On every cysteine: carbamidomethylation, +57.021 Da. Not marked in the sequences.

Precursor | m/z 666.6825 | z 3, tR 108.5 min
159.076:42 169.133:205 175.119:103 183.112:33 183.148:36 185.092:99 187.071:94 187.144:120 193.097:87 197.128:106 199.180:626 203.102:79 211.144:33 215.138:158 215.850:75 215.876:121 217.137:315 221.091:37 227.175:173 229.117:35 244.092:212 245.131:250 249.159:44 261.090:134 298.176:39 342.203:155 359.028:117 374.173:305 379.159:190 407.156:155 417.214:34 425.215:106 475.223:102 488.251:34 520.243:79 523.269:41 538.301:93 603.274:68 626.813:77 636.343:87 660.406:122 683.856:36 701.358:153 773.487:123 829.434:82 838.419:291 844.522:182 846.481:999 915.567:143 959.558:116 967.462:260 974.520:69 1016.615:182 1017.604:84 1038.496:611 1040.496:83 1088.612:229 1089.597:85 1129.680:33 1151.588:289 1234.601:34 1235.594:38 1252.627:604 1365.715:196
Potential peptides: {"LLDAGYITIAEHYISYR": "high, 99%"}
PTMs: none; Chemical formula: C93H140N22O27; Backbone bonds with an ion: 12 of 16; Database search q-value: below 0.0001; Protein: ATP-cone domain-containing protein (IGS65_003270, A0AAX1K463); Taxon: Streptococcus mutans; Residues the ladder does not order: A4-Y6, S15-Y16
Peak annotations: 159.076 is internal-DA-CO, 175.119 is y1, 187.071 is internal-DA, 187.144 is internal-IT-CO, 193.097 is internal-GY-CO, 197.128 is internal-IT-H2O, 199.180 is a2, 215.138 is internal-IT, 221.091 is internal-GY, 227.175 is b2, 229.117 is internal-LD, 244.092 is internal-DAG, 342.203 is b3, 407.156 is internal-DAGY, 425.215 is y3, 475.223 is y7-H2O(2+), 538.301 is y4, 626.813 is y10(2+), 701.358 is y5, 829.434 is b8-H2O, 838.419 is y6, 967.462 is y7, 1038.496 is y8, 1151.588 is y9, 1234.601 is y10-H2O, 1235.594 is y10-NH3, 1252.627 is y10, 1365.715 is y11

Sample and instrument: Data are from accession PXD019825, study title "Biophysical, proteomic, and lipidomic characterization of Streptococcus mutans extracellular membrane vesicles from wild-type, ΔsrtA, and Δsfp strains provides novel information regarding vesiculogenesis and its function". Sample organism: Streptococcus mutans serotype C. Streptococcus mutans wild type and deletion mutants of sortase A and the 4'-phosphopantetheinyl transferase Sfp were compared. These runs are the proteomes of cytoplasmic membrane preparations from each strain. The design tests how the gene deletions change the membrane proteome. The proteins had been digested by trypsin. Which instrument? Q Exactive HF.